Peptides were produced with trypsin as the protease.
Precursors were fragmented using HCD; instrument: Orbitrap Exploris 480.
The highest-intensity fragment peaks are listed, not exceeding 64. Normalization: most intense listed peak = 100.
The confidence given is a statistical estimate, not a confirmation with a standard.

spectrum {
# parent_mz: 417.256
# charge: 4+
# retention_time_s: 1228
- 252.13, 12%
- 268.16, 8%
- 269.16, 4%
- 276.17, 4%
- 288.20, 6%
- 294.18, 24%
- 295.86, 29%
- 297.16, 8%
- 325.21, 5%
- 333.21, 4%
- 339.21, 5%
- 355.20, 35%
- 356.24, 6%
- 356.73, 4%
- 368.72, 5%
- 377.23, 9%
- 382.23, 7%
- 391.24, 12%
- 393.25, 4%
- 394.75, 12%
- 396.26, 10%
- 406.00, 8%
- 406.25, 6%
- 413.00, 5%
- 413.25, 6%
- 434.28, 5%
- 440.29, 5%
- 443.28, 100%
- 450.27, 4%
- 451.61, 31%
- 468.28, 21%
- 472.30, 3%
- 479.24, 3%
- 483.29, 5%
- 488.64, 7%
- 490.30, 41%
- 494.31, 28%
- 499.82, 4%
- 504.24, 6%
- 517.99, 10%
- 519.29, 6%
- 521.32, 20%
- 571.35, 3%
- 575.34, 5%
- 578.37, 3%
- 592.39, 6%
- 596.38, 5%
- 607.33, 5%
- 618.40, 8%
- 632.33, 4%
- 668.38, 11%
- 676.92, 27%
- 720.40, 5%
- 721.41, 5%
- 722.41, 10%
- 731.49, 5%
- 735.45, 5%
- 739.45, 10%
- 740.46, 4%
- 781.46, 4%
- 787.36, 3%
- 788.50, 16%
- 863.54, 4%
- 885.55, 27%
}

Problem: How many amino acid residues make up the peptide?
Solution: Length: 15 residues.

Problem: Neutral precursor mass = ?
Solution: Mass (neutral) 1664.995 Da, computed as (m/z − 1.00728) × 4.

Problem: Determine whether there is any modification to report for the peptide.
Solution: None.

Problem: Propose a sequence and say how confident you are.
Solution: {"NAKPEKIPGLKPVFK": 0.99}

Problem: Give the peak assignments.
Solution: internal-IPG = 268.16, y2-18 = 276.17, y2 = 294.18, y8^3+ = 295.86, b3-17 = 297.16, internal-KPE = 355.20, b7-18^2+ = 382.23, b7^2+ = 391.24, y3 = 393.25, y7^2+ = 394.75, internal-KIPG = 396.26, parent-17^4+ = 413.00, parent-17^4+ 13C = 413.25, y8^2+ = 443.28, y12^3+ = 451.61, internal-PEKI = 468.28, internal-KPEK = 483.29, y4 = 490.30, y13^3+ = 494.31, y9^2+ = 499.82, y14^3+ = 517.99, internal-PGLKPV = 592.39, y5 = 618.40, b6 = 668.38, y12^2+ = 676.92, y6 = 731.49, b7 = 781.46, y7 = 788.50, y8 = 885.55

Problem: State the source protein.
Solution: acetyl-CoA C-acetyltransferase (MXAN_3791, Q1D5V0), residues 224 to 238.

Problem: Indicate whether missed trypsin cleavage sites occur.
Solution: After K6; 1 in total.

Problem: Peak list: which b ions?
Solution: b6 and b7.